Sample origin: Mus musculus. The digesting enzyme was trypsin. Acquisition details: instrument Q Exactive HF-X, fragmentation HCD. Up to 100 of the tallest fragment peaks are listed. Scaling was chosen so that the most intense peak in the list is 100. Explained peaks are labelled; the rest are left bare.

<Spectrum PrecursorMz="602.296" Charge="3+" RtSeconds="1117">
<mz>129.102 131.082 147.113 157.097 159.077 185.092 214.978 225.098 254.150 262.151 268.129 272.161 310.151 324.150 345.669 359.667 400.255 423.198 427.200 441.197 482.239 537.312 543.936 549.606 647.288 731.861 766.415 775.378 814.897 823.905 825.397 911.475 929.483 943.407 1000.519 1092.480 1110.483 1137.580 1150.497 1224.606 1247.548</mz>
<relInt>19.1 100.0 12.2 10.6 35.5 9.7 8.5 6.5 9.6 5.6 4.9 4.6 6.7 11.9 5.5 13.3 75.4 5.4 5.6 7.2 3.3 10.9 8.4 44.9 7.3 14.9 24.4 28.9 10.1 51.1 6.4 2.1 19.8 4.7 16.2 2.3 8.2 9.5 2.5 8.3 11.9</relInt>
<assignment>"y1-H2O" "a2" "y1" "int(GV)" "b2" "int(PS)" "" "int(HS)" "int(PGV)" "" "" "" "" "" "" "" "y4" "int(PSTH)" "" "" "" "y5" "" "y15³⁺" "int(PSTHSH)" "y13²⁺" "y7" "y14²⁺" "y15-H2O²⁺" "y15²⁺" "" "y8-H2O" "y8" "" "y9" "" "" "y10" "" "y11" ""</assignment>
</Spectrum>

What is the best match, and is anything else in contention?
SAPSTHSHAYTQHPGVK
Probability: 99%